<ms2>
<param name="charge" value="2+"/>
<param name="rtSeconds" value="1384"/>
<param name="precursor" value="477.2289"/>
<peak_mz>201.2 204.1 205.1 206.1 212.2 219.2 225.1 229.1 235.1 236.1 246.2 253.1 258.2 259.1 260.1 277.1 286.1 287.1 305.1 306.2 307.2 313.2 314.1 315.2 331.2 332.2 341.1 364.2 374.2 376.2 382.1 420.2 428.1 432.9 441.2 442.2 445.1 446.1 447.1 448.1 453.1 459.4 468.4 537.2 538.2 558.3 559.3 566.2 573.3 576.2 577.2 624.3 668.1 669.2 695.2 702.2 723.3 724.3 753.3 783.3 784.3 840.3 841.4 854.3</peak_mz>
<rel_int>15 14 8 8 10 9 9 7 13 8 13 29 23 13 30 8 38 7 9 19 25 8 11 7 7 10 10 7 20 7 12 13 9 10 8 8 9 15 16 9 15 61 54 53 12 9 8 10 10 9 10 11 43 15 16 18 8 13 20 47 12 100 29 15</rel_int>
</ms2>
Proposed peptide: LGDMYQAR
Assignment confidence: 0.99
Not ruled out: none found
Modifications: none
Chemical formula: C40H64N12O13S
Error: -0.4 ppm
Stretches of unproven order: A7-R8
What each peak is:
ion	m/z
y7	840.3
precursor-H2O(2+)	468.4
y4	537.2
y6	783.3
y5	668.1
b3	286.1
y7 13C	841.4
a3	258.2
y3	374.2
y5 13C	669.2
y2	246.2
y6 13C	784.3
y4 13C	538.2
y2-NH3	229.1

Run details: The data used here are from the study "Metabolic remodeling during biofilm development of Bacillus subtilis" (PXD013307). The origin of the sample is Bacillus subtilis subsp. subtilis NCIB 3610 = ATCC 6051 = DSM 10. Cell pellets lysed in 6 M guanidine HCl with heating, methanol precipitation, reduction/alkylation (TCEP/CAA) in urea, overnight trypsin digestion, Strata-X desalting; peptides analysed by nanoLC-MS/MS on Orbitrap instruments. Experimental condition: strain: NCIB 3610; material: pellicle biofilm cells; time: 32 h. Peptides were produced with trypsin as the protease. Peptides were fragmented with HCD. MS2 resolution: low (0.5 m/z tolerance).